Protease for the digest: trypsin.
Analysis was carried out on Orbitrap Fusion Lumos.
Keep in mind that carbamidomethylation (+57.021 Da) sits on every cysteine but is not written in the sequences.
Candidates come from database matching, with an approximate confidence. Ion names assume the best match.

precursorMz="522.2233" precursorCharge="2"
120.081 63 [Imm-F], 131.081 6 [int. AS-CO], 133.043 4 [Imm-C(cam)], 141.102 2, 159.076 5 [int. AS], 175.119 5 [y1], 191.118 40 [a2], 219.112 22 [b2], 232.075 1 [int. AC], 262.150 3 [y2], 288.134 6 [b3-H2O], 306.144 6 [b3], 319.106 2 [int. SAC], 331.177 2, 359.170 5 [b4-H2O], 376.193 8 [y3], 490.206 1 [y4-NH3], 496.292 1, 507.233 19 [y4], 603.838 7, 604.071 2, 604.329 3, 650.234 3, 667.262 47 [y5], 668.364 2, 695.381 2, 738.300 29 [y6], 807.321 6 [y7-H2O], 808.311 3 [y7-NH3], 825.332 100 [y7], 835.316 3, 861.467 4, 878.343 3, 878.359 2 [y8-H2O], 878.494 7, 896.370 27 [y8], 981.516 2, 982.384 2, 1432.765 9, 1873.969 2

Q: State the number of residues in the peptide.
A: Its length is 9 residues.

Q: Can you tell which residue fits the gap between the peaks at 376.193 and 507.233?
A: The two peaks differ by 131.040; this matches methionine (M), residue mass 131.040.

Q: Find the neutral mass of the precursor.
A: Result 1042.432 Da; calc: (m/z − 1.00728) × 2.

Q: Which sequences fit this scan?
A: FASACMNSR
Reliability: very high, 99%
Also possible: n/a

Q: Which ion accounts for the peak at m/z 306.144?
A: Assignment for m/z 306.144: b3, i.e. the first 3 residues (FAS), charge 1+.